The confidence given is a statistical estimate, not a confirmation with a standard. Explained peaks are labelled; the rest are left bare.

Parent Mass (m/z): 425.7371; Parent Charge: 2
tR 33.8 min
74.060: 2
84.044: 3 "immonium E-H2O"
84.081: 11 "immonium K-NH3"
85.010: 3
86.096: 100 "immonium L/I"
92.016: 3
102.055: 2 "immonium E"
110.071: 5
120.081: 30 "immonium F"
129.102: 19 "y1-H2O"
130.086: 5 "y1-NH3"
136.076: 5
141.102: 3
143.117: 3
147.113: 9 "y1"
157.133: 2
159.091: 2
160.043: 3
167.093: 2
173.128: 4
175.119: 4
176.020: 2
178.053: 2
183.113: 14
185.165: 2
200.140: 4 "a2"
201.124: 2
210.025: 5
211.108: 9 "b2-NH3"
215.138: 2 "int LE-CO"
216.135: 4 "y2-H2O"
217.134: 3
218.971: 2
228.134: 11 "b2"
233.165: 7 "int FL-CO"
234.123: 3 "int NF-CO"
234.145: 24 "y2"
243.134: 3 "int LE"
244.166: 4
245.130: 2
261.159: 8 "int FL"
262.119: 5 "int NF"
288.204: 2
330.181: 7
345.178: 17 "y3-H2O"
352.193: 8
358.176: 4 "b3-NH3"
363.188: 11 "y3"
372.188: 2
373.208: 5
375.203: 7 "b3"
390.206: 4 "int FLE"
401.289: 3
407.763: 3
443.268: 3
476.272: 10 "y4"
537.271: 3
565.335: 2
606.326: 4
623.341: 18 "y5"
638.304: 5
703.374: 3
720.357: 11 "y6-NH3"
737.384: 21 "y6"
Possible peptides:
  LNFLESK (99%)
Backbone bonds with an ion: 6 of 6; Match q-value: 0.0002; Protein: AMP deaminase 3 (Ampd3, O08739); Taxon: Mus musculus; Precursor neutral mass: 849.460 Da; Residues whose order the peaks leave open: none

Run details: The biological source of the sample is Mus musculus. Experimental condition: material: keratinocytes; genotype: Cre-inducible TurboID-MAP3K1 transgenic. Protein cleavage by trypsin. Peptides were fragmented with HCD and the spectra were recorded on Orbitrap Eclipse.